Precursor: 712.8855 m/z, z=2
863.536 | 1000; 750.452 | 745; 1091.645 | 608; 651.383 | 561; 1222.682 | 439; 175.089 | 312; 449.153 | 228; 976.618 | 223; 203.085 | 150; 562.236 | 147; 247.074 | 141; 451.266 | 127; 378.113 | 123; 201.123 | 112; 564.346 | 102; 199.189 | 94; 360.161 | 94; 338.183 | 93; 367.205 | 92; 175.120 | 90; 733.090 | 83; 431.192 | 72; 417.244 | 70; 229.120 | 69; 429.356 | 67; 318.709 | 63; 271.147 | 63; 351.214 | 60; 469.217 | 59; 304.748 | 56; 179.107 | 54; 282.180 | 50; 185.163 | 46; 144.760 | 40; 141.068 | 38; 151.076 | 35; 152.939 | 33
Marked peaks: 175.120: y1, 338.183: y2, 451.266: y3, 564.346: y4, 651.383: y5, 750.452: y6, 863.536: y7, 976.618: y8, 1091.645: y9, 1222.682: y10, 203.085: b2, 449.153: b4, 562.236: b5, 175.089: a2, 201.123: internal-SL, 229.120: internal-DI, 247.074: internal-MD, 360.161: internal-MDI, 378.113: internal-MMD
Top hit: AMMDILVSLIYR
Match probability: 99%
Molecular formula: C64H109N15O17S2
Calculated mass: 1423.7567 Da
Precursor error: -0.2 ppm
Explained intensity: 83%
Bond coverage: 10 of 11
Residues the ladder does not order: A1-M2

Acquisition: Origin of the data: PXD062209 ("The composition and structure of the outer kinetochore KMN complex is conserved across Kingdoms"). Origin (species): Arabidopsis thaliana. Sample conditions: material: cell suspension culture; extract: GSrhino affinity purification, on-bead digest. Protease for the digest: trypsin. Recorded on Q Exactive.